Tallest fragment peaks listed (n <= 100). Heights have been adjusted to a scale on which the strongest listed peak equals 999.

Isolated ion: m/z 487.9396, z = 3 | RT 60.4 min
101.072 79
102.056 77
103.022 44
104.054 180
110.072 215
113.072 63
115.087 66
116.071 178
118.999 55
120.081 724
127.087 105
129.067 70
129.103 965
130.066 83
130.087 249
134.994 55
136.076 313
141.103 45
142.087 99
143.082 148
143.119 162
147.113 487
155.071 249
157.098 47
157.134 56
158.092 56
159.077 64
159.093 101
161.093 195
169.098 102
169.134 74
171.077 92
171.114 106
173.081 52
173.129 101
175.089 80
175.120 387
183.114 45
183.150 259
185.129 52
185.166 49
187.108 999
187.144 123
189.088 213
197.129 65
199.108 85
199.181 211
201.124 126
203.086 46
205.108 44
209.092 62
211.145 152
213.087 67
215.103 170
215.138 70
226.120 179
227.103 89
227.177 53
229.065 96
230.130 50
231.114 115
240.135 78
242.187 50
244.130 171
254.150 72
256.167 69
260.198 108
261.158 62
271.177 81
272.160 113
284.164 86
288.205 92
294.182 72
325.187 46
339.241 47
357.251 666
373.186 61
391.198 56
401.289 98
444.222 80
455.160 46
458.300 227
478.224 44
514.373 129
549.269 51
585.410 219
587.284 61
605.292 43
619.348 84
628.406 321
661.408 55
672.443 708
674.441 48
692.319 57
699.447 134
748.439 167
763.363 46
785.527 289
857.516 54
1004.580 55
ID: DVDKFSAAGLTPIK
Probability: 0.99
Mods: none
Elemental formula: C66H108N16O21
Bonds covered: 9 of 13
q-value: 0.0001
Protein: Flavoredoxin (flr, A0A2C9CK93)
Position in protein: 89-102
Precursor neutral mass: 1460.797 Da
Residues whose order the peaks leave open: D1-V2, D3-K4, S6-A7, G9-L10
Identified fragments: 187.108 [a2], 129.103 [y1-H2O], 120.081 [imm(F)], 357.251 [y3], 147.113 [y1], 628.406 [y6], 130.087 [y1-NH3], 458.300 [y4], 215.103 [b2], 699.447 [y7], 272.160 [internal GLT], 260.198 [y2], 254.150 [internal GLT-H2O], 587.284 [b5-H2O], 391.198 [internal DKF], 1004.580 [y10], 857.516 [y9], 242.187 [y2-H2O], 339.241 [y3-H2O], 763.363 [b7], 605.292 [b5]

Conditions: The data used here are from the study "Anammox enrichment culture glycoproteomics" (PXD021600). The study's record names Candidatus Kuenenia stuttgartensis and Candidatus Brocadia sapporoensis. Sample details: material: enrichment culture biomass. The enzyme used for digestion was trypsin. Peptides were fragmented with HCD and the spectra were recorded on Q Exactive.